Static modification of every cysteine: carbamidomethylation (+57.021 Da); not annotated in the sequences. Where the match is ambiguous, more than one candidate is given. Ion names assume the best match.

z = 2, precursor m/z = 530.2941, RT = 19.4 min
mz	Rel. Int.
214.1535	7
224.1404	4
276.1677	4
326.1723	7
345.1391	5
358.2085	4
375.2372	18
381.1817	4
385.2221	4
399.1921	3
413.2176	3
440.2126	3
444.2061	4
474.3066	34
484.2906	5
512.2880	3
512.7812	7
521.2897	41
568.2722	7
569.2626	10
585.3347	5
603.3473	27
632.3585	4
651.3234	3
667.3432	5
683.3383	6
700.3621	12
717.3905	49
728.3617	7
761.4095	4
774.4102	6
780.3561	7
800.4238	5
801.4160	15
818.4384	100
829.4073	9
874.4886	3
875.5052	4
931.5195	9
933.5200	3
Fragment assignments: 276.1677 is y2, 375.2372 is y3, 474.3066 is y4, 603.3473 is y5, 717.3905 is y6, 818.4384 is y7, 931.5195 is y8, 358.2085 is y3-NH3, 585.3347 is y5-H2O, 700.3621 is y6-NH3, 800.4238 is y7-H2O, 801.4160 is y7-NH3, 224.1404 is b2-H2O, 326.1723 is b3-NH3, 440.2126 is b4-NH3, 568.2722 is b5-H2O, 569.2626 is b5-NH3, 667.3432 is b6-H2O, 214.1535 is a2, 521.2897 is parent-H2O++, 345.1391 is int. TNE
Assignment: QITNEVVTR (prob. 0.99)
Calculated mass: 1058.5720 Da | Mass error: +1.5 ppm | Bonds covered: 7 of 8 | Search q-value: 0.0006 | Measured neutral mass: 1058.574 Da

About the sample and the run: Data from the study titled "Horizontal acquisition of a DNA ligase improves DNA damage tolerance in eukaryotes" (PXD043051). The sample derives from Adineta vaga. Sample details: material: whole animal soluble protein extract. The digest was prepared with trypsin. The measurements were made on timsTOF Pro.